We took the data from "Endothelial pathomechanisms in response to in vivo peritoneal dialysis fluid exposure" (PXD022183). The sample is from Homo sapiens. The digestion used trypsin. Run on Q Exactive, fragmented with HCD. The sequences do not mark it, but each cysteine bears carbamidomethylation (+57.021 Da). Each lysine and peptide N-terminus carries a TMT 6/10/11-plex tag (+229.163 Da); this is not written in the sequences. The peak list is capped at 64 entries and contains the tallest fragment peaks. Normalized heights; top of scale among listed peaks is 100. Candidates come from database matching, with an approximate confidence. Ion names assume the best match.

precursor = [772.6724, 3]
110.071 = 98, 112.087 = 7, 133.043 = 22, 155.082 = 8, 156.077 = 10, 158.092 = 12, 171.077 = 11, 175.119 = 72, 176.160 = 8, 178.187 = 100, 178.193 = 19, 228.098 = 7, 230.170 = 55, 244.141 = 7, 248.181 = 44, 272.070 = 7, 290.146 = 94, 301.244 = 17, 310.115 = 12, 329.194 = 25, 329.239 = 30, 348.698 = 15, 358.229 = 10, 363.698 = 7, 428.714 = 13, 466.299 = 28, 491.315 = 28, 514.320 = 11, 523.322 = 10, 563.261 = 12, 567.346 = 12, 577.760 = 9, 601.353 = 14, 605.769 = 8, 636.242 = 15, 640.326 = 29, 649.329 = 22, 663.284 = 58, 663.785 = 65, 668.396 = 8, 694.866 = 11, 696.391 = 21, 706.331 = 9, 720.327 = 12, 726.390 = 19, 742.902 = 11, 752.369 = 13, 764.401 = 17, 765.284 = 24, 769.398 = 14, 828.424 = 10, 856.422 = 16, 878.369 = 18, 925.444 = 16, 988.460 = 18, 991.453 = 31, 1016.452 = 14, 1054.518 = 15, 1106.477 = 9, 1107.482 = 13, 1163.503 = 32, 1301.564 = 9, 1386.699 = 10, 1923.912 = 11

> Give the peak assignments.
175.119 is y1, 290.146 is y2, 636.242 is y5, 765.284 is y6, 878.369 is y7, 991.453 is y8, 1106.477 is y9, 1163.503 is y10, 329.239 is b1, 466.299 is b2, 567.346 is b3, 696.391 is b4, 348.698 is b4++, 856.422 is b5, 428.714 is b5++, 1016.452 is b6, 605.769 is b8++, 663.284 is b9++, 158.092 is y1-NH3, 310.115 is y5-NH3++, 301.244 is a1, 668.396 is a4, 828.424 is a5, 988.460 is a6, 110.071 is immonium H, 112.087 is immonium R-NH3, 133.043 is immonium C(cam), 230.170 is intact tag, 663.785 is b9++ 13C

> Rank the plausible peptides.
* VHTECCHGDLLECADDR, probability 99%

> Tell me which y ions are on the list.
y1, y2, y5, y6, y7, y8, y9 and y10.